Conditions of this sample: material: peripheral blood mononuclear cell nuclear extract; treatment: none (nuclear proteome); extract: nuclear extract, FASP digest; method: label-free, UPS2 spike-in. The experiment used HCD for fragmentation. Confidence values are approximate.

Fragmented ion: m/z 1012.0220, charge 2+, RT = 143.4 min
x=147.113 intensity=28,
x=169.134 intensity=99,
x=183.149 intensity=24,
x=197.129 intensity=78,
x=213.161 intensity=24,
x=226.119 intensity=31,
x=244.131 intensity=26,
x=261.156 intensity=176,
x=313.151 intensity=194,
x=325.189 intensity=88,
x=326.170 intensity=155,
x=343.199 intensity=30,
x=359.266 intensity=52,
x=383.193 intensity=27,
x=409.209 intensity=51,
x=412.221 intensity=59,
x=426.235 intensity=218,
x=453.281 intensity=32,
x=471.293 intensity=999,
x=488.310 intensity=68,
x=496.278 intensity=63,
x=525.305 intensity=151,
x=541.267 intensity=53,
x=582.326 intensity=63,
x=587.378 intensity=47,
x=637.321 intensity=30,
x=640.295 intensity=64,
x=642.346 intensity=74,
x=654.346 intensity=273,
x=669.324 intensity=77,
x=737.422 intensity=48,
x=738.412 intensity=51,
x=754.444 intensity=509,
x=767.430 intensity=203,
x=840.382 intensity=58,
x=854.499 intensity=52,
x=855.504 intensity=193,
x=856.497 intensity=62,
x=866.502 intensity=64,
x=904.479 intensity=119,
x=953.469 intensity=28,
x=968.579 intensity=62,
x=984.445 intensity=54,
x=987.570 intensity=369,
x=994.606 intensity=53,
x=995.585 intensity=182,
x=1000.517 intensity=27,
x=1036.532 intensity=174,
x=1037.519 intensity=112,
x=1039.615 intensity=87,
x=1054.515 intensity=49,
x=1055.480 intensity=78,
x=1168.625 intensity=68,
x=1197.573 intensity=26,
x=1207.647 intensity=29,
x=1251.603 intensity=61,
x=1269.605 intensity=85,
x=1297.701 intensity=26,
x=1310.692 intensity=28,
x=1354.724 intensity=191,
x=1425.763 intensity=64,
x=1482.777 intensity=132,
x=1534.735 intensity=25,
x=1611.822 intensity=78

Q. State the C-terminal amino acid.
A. K (lysine).

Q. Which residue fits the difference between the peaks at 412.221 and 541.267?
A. It works out to 129.046, which fits glutamate (E) (residue mass 129.043).

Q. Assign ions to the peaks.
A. {"y1": 147.113, "internal PV-CO": 169.134, "internal PV": 197.129, "internal GAP": 226.119, "y2-NH3": 244.131, "y2": 261.156, "b4": 313.151, "internal PIN": 325.189, "internal PVE": 326.170, "internal PVEG": 383.193, "b5": 412.221, "y4-H2O": 453.281, "y4": 471.293, "b6": 541.267, "b8": 669.324, "y7-NH3": 737.422, "y7": 754.444, "y8": 855.504, "y18^2": 904.479, "y9": 968.579, "y10": 1039.615, "b12": 1055.480, "b14-H2O": 1251.603, "b14": 1269.605, "y12": 1297.701, "y13": 1354.724, "y14": 1425.763, "y15": 1482.777, "b17-H2O": 1534.735, "y16": 1611.822}

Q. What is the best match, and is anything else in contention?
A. SGAPVEGAGEEALTPSVPINK
Match confidence: 0.99

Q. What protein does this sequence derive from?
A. DNA topoisomerase 2-beta (TOP2B, Q02880), residues 1279 to 1299.

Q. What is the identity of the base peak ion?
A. At m/z 471.293 the ion is y4, which denotes the last 4 residues (PINK), charge 1+.

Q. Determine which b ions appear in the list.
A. b4, b5, b6, b8, b12 and b14.

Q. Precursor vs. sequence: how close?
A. Calc. m/z 1012.0208, error +1.2 ppm.